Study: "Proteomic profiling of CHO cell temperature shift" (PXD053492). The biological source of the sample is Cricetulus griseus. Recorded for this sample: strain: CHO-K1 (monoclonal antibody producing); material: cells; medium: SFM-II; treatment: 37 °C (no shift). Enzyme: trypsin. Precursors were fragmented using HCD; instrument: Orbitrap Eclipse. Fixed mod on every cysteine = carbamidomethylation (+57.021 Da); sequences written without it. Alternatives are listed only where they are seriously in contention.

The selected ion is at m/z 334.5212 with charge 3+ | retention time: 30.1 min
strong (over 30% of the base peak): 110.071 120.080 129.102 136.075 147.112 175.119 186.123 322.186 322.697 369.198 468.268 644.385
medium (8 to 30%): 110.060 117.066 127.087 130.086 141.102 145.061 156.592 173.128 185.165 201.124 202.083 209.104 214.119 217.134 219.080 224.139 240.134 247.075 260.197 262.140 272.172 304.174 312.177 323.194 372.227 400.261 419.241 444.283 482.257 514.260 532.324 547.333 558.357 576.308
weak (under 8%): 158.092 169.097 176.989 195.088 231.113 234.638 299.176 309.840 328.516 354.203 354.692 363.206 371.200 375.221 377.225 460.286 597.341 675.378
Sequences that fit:
  GSNVPFKPR - almost certain, 99%
Elemental formula: C45H72N14O12; Monoisotopic mass: 1000.5454 Da; Precursor mass error: -3.6 ppm; Bond coverage: 7 of 8; Neutral mass: 1000.542 Da
Matched peaks: 175.119 is y(1) +R; 272.172 is y(2) +P; 400.261 is y(3) +K; 547.333 is y(4) +F; 644.385 is y(5) +P; 322.697 is y(5) 2+; 372.227 is y(6) 2+ +V; 145.061 is b(2) +GS; 158.092 is y(1)-NH3; 117.066 is a(2); 231.113 is a(3); 328.516 is prec-H2O 3+; 120.080 is imm. F